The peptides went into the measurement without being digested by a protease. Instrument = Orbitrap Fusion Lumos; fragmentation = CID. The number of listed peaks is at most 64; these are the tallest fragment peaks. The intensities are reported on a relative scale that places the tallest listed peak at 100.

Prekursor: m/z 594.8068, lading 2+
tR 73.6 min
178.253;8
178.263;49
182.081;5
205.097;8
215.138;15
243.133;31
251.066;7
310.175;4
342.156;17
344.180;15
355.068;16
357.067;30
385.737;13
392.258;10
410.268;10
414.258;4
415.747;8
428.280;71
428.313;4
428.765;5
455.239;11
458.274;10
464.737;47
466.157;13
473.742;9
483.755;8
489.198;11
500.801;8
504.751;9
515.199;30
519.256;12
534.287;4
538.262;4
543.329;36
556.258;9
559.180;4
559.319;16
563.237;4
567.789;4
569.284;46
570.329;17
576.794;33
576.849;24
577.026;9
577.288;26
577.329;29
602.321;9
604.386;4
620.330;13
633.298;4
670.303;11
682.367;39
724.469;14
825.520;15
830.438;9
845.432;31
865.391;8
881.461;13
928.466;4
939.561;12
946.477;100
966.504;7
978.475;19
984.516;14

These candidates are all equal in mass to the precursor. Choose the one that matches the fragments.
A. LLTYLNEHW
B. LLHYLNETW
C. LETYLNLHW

C, which is LETYLNLHW. Ion types: b and y; matched: 4 for A, 3 for B and 13 for C.

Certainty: 0.99
What each peak is:
205.097 → y1
215.138 → a2
243.133 → b2
342.156 → y2
344.180 → b3
455.239 → y3
464.737 → y7-H2O 2+
473.742 → y7 2+
483.755 → b8-H2O 2+
538.262 → y8 2+
569.284 → y4
602.321 → b5-H2O
620.330 → b5
682.367 → y5
830.438 → b7-NH3
845.432 → y6
928.466 → y7-H2O
946.477 → y7
966.504 → b8-H2O
984.516 → b8